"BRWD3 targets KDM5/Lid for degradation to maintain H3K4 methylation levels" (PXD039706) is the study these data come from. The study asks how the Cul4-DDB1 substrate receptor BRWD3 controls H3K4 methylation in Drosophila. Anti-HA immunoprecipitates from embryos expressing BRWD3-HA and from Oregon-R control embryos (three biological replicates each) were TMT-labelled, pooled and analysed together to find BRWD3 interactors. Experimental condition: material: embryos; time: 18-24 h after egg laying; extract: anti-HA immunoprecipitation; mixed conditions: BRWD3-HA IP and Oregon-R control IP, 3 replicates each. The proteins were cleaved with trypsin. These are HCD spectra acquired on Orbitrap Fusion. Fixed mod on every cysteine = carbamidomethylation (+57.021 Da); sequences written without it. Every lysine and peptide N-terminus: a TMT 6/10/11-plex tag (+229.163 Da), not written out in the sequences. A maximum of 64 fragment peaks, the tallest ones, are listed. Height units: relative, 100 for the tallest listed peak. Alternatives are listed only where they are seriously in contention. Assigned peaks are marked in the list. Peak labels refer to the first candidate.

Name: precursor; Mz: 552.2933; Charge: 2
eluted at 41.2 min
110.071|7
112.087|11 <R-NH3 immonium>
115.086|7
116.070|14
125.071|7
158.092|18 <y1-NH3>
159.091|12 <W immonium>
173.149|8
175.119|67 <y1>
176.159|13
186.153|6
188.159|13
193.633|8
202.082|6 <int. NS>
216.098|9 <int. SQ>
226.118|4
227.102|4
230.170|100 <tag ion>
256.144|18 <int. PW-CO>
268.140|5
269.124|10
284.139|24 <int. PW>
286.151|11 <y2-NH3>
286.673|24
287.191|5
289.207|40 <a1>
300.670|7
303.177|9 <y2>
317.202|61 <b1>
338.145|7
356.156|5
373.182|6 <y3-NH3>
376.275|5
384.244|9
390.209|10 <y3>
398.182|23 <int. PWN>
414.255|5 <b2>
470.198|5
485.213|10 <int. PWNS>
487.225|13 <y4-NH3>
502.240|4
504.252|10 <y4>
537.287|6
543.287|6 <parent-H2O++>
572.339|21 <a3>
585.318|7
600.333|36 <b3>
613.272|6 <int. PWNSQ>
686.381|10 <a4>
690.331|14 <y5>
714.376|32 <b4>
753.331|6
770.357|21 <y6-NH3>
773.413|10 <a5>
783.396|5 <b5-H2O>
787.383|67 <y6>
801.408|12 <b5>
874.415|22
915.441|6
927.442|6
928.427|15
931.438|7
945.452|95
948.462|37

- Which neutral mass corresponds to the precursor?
  1102.572 Da [(m/z − 1.00728) × 2].

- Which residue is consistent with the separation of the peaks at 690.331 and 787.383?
  The separation is 97.052, consistent with proline (P) at residue mass 97.053.

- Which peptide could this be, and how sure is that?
  SPWNSQR, very strong, 99%

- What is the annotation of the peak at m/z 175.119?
  m/z 175.119 = y1; the last residue (R), charge 1+.

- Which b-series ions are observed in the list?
  b1, b2, b3, b4 and b5.

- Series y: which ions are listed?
  y1, y2, y3, y4, y5 and y6.